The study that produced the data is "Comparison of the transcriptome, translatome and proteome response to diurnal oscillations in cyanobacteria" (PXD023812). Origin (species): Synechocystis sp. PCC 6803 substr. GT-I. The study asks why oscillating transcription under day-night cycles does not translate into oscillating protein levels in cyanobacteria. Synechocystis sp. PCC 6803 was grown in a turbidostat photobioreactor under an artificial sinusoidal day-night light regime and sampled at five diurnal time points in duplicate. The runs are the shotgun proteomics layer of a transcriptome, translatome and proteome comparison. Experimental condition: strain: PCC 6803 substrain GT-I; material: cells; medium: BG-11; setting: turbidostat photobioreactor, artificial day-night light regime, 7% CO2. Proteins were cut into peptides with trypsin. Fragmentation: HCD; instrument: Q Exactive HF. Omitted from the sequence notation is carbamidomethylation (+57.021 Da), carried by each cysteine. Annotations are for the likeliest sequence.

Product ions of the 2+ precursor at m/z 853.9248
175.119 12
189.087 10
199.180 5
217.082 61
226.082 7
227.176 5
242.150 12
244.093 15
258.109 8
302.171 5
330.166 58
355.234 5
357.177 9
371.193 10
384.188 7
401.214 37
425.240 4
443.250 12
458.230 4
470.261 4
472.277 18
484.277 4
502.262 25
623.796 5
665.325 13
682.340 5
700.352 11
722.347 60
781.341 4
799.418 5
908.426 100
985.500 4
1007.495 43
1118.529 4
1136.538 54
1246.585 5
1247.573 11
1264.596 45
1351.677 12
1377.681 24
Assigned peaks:
175.119: y1 +R
401.214: y3 +PE
502.262: y4 +T
665.325: y5 +Y
722.347: y6 +G
908.426: y7 +W
1007.495: y8 +V
1136.538: y9 +E
1264.596: y10 +Q
1377.681: y11 +L
217.082: b2 +SE
330.166: b3 +I
443.250: b4 +L
700.352: b6 +QE
799.418: b7 +V
985.500: b8 +W
384.188: y3-NH3
1118.529: y9-H2O
1246.585: y10-H2O
1247.573: y10-NH3
623.796: y10-H2O++
425.240: b4-H2O
682.340: b6-H2O
189.087: a2
302.171: a3
199.180: internal IL-CO
227.176: internal IL
242.150: internal LQ
258.109: internal QE
355.234: internal ILQ
357.177: internal QEV
371.193: internal LQE
470.261: internal LQEV
484.277: internal EILQ
Ranked matches: {"SEILQEVWGYTPER": "99%"}
Chemical formula: C77H115N19O25
Calculated monoisotopic mass: 1705.8312 Da
Precursor error: +2.3 ppm
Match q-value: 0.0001
Species: Synechocystis sp.